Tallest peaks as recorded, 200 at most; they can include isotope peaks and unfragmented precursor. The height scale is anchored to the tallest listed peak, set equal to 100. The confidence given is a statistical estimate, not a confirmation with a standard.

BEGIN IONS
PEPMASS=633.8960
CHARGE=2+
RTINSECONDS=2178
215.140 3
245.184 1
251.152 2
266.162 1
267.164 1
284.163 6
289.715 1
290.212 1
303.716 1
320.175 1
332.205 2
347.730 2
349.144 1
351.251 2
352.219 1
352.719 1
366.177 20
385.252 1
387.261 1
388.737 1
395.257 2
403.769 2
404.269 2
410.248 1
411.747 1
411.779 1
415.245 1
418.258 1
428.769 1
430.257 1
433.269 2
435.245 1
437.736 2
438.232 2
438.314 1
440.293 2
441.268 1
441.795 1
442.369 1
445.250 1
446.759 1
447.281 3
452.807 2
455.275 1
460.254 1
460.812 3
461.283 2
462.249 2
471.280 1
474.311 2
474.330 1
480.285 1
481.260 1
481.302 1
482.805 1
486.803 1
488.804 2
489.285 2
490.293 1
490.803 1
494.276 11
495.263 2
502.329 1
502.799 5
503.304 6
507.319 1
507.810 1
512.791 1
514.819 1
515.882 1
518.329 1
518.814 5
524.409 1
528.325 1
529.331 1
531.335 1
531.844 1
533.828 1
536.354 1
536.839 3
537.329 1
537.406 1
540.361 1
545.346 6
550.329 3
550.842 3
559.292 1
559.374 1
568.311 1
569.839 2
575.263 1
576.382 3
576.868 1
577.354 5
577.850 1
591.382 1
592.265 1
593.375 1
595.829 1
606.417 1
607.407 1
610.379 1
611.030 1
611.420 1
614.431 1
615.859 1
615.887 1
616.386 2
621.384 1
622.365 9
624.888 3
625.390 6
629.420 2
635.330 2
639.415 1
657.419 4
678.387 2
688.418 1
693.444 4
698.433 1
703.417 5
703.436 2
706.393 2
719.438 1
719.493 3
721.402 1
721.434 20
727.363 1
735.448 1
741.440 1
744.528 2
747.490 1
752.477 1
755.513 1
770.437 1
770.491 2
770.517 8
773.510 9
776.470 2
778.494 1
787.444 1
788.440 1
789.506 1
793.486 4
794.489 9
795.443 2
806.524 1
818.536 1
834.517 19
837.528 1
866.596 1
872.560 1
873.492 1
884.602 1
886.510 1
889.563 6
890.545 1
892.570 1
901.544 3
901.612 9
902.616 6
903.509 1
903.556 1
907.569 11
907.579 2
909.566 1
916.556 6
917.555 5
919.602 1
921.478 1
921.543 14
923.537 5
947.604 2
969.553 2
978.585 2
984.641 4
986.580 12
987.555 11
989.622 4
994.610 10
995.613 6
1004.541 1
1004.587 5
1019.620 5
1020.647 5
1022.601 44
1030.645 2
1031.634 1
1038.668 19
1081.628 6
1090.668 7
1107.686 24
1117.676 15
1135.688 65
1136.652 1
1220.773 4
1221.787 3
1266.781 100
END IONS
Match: DLHKKVISTLL
Posterior probability: 99%
Other possibilities: -
Chemical formula: C58H103N15O16 | Calculated monoisotopic mass: 1265.7707 Da | Intensity explained: 58% | Cleavages seen: 10 of 10 | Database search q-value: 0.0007 | Observed mass: 1265.777 Da | Order taken from the database: none
Ions assigned: 245.184 y2, 433.269 y4, 773.510 y7, 387.261 y7^2+, 901.612 y8, 1038.668 y9, 576.382 y10^2+, 366.177 b3, 494.276 b4, 622.365 b5, 721.434 b6, 834.517 b7, 921.543 b8, 461.283 b8^2+, 1022.601 b9, 1135.688 b10, 755.513 y7-18, 1020.647 y9-18, 703.417 b6-18, 352.219 b6-18^2+, 903.556 b8-18, 1004.587 b9-18, 502.799 b9-18^2+, 1117.676 b10-18, 693.444 a6, 806.524 a7, 994.610 a9, 1107.686 a10, 624.888 prec-18^2+, 625.390 prec-17^2+, 1266.781 prec, 215.140 internal TL, 251.152 internal LH, 266.162 internal HK, 902.616 y8 isotope, 995.613 a9 isotope

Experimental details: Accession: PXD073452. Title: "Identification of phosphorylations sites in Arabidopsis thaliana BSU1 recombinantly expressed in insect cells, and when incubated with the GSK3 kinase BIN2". Sample organism: Arabidopsis thaliana. The digesting enzyme was chymotrypsin.